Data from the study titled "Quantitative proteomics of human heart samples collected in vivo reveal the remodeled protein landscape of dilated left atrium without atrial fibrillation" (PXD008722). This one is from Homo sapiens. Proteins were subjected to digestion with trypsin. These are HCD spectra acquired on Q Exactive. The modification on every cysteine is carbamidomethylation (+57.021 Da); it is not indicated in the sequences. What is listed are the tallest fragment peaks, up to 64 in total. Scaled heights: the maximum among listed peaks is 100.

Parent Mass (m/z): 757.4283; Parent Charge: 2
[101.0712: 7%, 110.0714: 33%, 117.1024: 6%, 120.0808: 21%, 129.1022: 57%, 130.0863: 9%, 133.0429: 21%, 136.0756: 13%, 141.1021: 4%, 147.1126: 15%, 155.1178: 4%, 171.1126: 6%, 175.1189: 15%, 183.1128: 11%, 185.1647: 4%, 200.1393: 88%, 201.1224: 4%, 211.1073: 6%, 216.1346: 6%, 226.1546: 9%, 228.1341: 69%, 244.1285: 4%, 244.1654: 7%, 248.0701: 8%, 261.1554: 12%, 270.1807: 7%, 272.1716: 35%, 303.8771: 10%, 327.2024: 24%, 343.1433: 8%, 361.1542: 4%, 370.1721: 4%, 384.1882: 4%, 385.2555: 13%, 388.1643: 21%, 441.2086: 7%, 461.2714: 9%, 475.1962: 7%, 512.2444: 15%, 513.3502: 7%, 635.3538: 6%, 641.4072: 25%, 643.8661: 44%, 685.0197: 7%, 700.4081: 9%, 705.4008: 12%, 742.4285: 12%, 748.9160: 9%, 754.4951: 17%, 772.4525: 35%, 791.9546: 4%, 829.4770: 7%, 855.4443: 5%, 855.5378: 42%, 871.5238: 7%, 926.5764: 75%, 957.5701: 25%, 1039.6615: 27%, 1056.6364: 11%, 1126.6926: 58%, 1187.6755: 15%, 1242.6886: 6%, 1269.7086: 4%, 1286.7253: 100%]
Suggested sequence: NICSLATIQKIPR (confident, 99%)
Precursor error: -1.7 ppm; Matched intensity: 64%; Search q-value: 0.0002
Assigned peaks:
[101.0712: 7% <Imm-Q>, 110.0714: 33% <?>, 117.1024: 6% <?>, 120.0808: 21% <?>, 129.1022: 57% <?>, 130.0863: 9% <?>, 133.0429: 21% <Imm-C(cam)>, 136.0756: 13% <?>, 141.1021: 4% <?>, 147.1126: 15% <?>, 155.1178: 4% <?>, 171.1126: 6% <?>, 175.1189: 15% <y1+>, 183.1128: 11% <int. SL-H2O>, 185.1647: 4% <?>, 200.1393: 88% <a2+>, 201.1224: 4% <int. SL>, 211.1073: 6% <b2-NH3+>, 216.1346: 6% <?>, 226.1546: 9% <?>, 228.1341: 69% <b2+>, 244.1285: 4% <?>, 244.1654: 7% <?>, 248.0701: 8% <int. CS>, 261.1554: 12% <?>, 270.1807: 7% <?>, 272.1716: 35% <y2+>, 303.8771: 10% <?>, 327.2024: 24% <?>, 343.1433: 8% <int. ICS-H2O>, 361.1542: 4% <int. ICS>, 370.1721: 4% <?>, 384.1882: 4% <?>, 385.2555: 13% <y3+>, 388.1643: 21% <b3+>, 441.2086: 7% <?>, 461.2714: 9% <?>, 475.1962: 7% <b4+>, 512.2444: 15% <?>, 513.3502: 7% <y4+>, 635.3538: 6% <y11-NH3++>, 641.4072: 25% <y5+>, 643.8661: 44% <y11++>, 685.0197: 7% <?>, 700.4081: 9% <y12++>, 705.4008: 12% <?>, 742.4285: 12% <?>, 748.9160: 9% <prec-NH3++>, 754.4951: 17% <y6+>, 772.4525: 35% <?>, 791.9546: 4% <?>, 829.4770: 7% <?>, 855.4443: 5% <b8-H2O+>, 855.5378: 42% <y7+>, 871.5238: 7% <?>, 926.5764: 75% <y8+>, 957.5701: 25% <?>, 1039.6615: 27% <y9+>, 1056.6364: 11% <?>, 1126.6926: 58% <y10+>, 1187.6755: 15% <?>, 1242.6886: 6% <b11+>, 1269.7086: 4% <y11-NH3+>, 1286.7253: 100% <y11+>]